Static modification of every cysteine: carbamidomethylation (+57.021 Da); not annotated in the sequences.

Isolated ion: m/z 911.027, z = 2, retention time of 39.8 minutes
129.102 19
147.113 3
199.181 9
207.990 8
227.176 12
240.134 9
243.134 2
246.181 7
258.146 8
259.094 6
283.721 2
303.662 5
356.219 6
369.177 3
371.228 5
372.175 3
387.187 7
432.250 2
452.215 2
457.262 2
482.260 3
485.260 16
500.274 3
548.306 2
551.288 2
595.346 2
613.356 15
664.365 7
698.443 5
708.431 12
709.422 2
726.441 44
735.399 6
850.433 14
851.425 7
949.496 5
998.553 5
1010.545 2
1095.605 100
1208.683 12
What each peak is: y1 +K at 147.113 | y2 +V at 246.181 | y4 +AD at 432.250 | y9 at 998.553 | y10 +P at 1095.605 | y10 2+ at 548.306 | y11 +I at 1208.683 | b2 +IL at 227.176 | b3 +E at 356.219 | b4 +E at 485.260 | b5 +K at 613.356 | b6 +I at 726.441 | y1-H2O at 129.102 | b5-H2O at 595.346 | b6-H2O at 708.431 | a2 at 199.181 | a6 at 698.443 | internal EK-H2O at 240.134 | internal LE at 243.134 | internal EK at 258.146 | internal EE at 259.094 | internal EEK-H2O at 369.177 | internal EKI at 371.228 | internal LEE at 372.175 | internal EEK at 387.187 | internal PPEQ at 452.215 | internal LEEK at 500.274 | internal PPEQVI at 664.365
First choice: ILEEKIPPEQVIADVK
Estimated probability: 99%
Mods: none
Monoisotopic mass: 1820.0295 Da
Cleavages seen: 9 of 15
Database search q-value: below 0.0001

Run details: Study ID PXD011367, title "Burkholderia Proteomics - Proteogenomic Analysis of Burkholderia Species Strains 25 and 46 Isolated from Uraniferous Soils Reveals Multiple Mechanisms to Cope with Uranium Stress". Species of origin: Burkholderia sp. H5.7(2011). Sample details: strain: SRS-46; genome: SAMN08567954; material: cells; treatment: uranyl nitrate; dose: 1000 µM uranium; time: 1 day; medium: 4 M medium with 0.04% yeast extract. Protein cleavage by trypsin. Recorded on Q Exactive.